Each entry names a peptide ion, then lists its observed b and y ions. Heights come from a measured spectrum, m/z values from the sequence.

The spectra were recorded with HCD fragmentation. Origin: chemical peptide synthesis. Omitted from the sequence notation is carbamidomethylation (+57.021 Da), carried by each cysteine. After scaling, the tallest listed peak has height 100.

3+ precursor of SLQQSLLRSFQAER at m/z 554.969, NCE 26
731.892 = 100 y12++
667.862 = 56 y11++
603.833 = 30 y10++
201.123 = 15 b2
503.775 = 10 y8++
560.317 = 8 y9++
447.233 = 6 y7++
329.182 = 4 b3
503.257 = 4 y4
737.358 = 2 y6
375.199 = 1 y3
457.241 = 1 b4
175.119 = 1 y1
650.326 = 1 y5
788.434 = 1 y13++
463.775 = 1 b8++
544.273 = 1 b5
644.854 = 1 b11++
507.291 = 1 b9++
252.132 = 1 y4++
657.357 = 1 b6
304.162 = 1 y2

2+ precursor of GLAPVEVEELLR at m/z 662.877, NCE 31
542.306 = 100 y9++
1083.604 = 41 y9
887.483 = 39 y7
171.113 = 26 b2
577.824 = 22 y10++
758.441 = 18 y6
986.552 = 17 y8
659.372 = 17 y5
242.150 = 13 b3
530.330 = 7 y4
175.119 = 6 y1
1154.642 = 5 y10
339.203 = 4 b4
401.287 = 3 y3
567.314 = 2 b6
288.203 = 2 y2

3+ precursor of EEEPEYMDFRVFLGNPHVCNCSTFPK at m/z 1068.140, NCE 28
244.166 = 100 y2
673.803 = 43 y11++
1013.418 = 27 y8
259.092 = 23 b2
1112.486 = 22 y9
1408.143 = 19 y23++
1090.530 = 16 y18++
147.113 = 14 y1
388.135 = 13 b3
1213.564 = 11 y20++
391.234 = 10 y3
625.276 = 9 y10++
1359.617 = 8 y22++
1472.664 = 7 y24++

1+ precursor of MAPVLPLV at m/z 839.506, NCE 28
328.223 = 100 y3
512.290 = 72 b5
399.206 = 53 b4
637.428 = 29 y6
441.307 = 23 y4
300.138 = 15 b3
609.343 = 8 b6
722.427 = 8 b7
231.170 = 4 y2
203.085 = 3 b2

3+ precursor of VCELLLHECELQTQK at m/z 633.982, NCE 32
900.935 = 100 y14++
820.919 = 91 y13++
260.106 = 89 b2
586.772 = 89 y9++
756.398 = 67 y12++
376.219 = 59 y3
1172.536 = 58 y9
1035.478 = 51 y8
643.314 = 43 y10++
699.856 = 42 y11++
147.113 = 37 y1
906.435 = 36 y7
504.278 = 26 y4
389.149 = 26 b3
275.171 = 23 y2
617.362 = 23 y5
1285.620 = 19 y10
1398.705 = 9 y11
502.233 = 8 b4
577.770 = 7 b9++
1154.533 = 6 b9
615.317 = 4 b5
728.401 = 3 b6
1283.576 = 3 b10
642.292 = 2 b10++
433.234 = 2 b7++